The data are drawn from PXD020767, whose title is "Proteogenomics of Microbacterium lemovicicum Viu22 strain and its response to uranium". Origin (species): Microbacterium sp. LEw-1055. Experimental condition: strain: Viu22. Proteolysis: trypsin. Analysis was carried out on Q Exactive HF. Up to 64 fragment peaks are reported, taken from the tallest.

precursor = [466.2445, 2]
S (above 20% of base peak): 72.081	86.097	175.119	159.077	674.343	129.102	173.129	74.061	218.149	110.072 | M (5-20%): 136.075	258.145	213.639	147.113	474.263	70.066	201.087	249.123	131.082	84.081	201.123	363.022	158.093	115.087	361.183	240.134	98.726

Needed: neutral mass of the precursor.
That works out to 930.474 Da: (m/z − 1.00728) × 2.

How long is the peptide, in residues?
The peptide has 9 residues.

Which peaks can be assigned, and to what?
175.12 = y1 +R; 361.18 = y3 +AD; 474.26 = y4 +L; 674.34 = y6 +AE; 159.08 = b2 +TG; 258.15 = b3 +V; 158.09 = y1-NH3; 240.13 = b3-H2O; 74.06 = a1; 131.08 = a2; 201.09 = int. AE; 72.08 = imm(V); 86.10 = imm(L/I)

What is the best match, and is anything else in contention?
TGVAELADR (confidence 0.99)

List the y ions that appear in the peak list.
y1, y3, y4 and y6.

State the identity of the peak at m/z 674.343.
For m/z 674.343, the assignment is y6: the last 6 residues (AELADR), charge 1+.

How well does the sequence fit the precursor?
Calc. m/z 466.2458, error -2.8 ppm.